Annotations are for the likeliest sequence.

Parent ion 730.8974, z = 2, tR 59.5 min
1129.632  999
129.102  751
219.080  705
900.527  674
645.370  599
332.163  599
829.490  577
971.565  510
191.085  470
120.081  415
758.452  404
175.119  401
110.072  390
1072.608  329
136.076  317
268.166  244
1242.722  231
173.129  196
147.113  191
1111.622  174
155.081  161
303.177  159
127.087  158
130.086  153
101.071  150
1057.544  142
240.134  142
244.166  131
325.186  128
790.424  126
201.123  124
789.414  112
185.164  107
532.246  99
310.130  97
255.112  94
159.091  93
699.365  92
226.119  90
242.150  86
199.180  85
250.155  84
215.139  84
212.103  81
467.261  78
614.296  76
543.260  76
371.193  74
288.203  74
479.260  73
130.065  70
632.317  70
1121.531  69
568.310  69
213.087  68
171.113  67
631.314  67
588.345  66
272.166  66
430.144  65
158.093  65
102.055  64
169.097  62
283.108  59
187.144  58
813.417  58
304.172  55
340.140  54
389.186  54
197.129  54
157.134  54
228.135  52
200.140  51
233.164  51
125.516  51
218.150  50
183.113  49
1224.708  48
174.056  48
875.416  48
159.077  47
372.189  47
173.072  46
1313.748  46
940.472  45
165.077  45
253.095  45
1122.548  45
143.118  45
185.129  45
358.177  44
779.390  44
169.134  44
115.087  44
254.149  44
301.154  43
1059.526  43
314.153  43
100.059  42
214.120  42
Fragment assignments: 143.118: int(LG-CO) | 155.081: b2-CH4SO | 157.134: int(AL-CO) | 158.093: y1-NH3 | 159.077: int(GT) | 171.113: int(LG) | 175.119: y1 | 185.129: int(AL) | 191.085: a2 | 214.120: int(NV) | 219.080: b2 | 242.150: int(ALG) | 268.166: b3-CH4SO | 288.203: y2 | 304.172: a3 | 314.153: b3-H2O | 325.186: b4-CH4SO | 332.163: b3 | 372.189: int(LGSN) | 389.186: b4 | 543.260: b6-H2O | 568.310: b7-CH4SO | 588.345: y5 | 614.296: b7-H2O | 645.370: y6 | 758.452: y7 | 829.490: y8 | 900.527: y9 | 971.565: y10 | 1072.608: y11 | 1111.622: y12-H2O | 1129.632: y12 | 1224.708: y13-H2O | 1242.722: y13 | 1313.748: y14
First choice: M(ox)ALGTAAALGSNVIR
Estimated probability: 99%
Chemical formula: C61H109N19O20S | Monoisotopic mass: 1459.7817 Da | Error: -1.0 ppm | Backbone bonds with an ion: 12 of 14 | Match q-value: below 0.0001 | Protein match: Melanophilin (MLPH, Q9BV36) | Taxon: Homo sapiens | Neutral mass: 1459.780 Da

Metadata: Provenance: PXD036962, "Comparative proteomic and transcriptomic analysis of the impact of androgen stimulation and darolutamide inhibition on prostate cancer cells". Material from Homo sapiens was analysed. Digested with trypsin. The instrument was Q Exactive Plus, and the fragmentation method was HCD.